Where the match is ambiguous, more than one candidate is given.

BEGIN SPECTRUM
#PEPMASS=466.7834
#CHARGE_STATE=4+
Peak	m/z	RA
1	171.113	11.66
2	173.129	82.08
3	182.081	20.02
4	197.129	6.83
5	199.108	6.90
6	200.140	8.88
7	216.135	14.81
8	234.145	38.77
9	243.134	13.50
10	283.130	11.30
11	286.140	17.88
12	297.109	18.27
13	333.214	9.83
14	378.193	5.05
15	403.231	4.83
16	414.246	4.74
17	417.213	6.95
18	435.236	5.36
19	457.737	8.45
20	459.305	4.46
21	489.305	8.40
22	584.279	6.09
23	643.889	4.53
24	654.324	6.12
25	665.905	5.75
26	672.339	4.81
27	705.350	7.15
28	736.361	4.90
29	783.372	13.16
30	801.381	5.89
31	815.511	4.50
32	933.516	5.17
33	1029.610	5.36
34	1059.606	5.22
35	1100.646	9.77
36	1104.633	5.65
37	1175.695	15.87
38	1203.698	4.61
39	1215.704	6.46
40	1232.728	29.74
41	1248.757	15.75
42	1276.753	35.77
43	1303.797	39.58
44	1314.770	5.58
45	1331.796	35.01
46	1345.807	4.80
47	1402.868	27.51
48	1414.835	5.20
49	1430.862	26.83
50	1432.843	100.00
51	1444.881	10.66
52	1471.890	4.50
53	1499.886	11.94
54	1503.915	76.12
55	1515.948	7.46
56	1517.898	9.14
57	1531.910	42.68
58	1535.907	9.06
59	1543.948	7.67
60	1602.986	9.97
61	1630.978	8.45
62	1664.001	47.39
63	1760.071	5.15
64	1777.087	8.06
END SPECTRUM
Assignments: {"234.15": "y2 +SK", "333.21": "y3 +V", "489.31": "y5 +GV", "1535.91": "y14", "1664.00": "y15 +K", "1777.09": "y16 +L", "1276.75": "b11", "1432.84": "b13 +VG", "1531.91": "b14 +V", "1630.98": "b15 +V", "216.14": "y2-H2O", "1517.90": "y14-H2O", "1760.07": "y16-NH3", "1414.84": "b13-H2O", "173.13": "a2", "1248.76": "a11", "1503.92": "a14", "1602.99": "a15", "414.25": "int. KER"}
Suggested sequence: SLKERPIRPAQVGVVSK (0.99)
Chemical formula: C82H146N26O23; Monoisotopic mass: 1863.1054 Da; Share of listed intensity explained: 52%; Bonds covered: 8 of 16; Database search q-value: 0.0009; Measured neutral mass: 1863.104 Da; Stretches of unproven order: E4-Q11, S16-K17

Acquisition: Material from Caenorhabditis elegans was analysed. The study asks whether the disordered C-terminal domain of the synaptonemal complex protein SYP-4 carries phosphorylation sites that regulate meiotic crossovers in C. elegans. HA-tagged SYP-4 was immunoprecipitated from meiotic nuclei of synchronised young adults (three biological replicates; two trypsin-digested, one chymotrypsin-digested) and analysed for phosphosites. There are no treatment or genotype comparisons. Sample conditions: strain: syp-4::ha(ie29); gfp::cosa-1(meIs8); genotype: HA-tagged SYP-4, GFP-tagged COSA-1; material: meiotic nuclei from germline; time: young adult (48 hours after L1); medium: peptone-enriched nematode growth medium with E. coli OP50; treatment: bait: anti-HA antibody (SYP-4::HA); extract: anti-HA immunoprecipitation, in-gel digestion. Proteins were cut into peptides with chymotrypsin.